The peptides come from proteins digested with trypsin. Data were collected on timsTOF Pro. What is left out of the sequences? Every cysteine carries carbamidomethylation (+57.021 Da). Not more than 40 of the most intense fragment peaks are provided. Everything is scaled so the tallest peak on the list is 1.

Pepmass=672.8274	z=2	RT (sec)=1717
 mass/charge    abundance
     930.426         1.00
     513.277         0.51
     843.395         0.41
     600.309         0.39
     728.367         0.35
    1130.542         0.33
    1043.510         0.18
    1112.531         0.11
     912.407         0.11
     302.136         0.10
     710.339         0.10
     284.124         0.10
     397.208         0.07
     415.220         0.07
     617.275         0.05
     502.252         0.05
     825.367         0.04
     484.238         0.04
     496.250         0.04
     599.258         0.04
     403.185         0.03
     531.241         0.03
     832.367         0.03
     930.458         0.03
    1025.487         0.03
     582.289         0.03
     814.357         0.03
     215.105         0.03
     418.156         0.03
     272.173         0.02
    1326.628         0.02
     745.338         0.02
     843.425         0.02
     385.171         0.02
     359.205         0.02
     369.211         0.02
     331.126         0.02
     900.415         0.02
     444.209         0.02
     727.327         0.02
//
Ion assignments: 215.105 b2 | 272.173 y2 | 284.124 b3-H2O | 302.136 b3 | 331.126 int(SDQ) | 359.205 y3 | 397.208 b4-H2O | 403.185 int(SLSD) | 415.220 b4 | 418.156 int(SDQS) | 444.209 int(LSDQ) | 484.238 b5-H2O | 496.250 y5-NH3 | 502.252 b5 | 513.277 y5 | 599.258 b6-H2O | 600.309 y6 | 617.275 b6 | 727.327 b7-H2O | 728.367 y7 | 745.338 b7 | 814.357 b8-H2O | 832.367 b8 | 843.395 y8 | 912.407 b9-NH3 | 930.426 y9 | 1025.487 y10-H2O | 1043.510 y10 | 1112.531 y11-H2O | 1130.542 y11
Likeliest peptide: DVSLSDQSPGSPR (99%)
Monoisotopic mass: 1343.6317 Da
Precursor mass error: +6.3 ppm
Explained intensity: 93%
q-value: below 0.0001
From protein: Serpin peptidase inhibitor, clade G (C1 inhibitor), member 1 (serping1, A0A8C9Z060)
Residues whose order the peaks leave open: D1-V2, P9-G10, P12-R13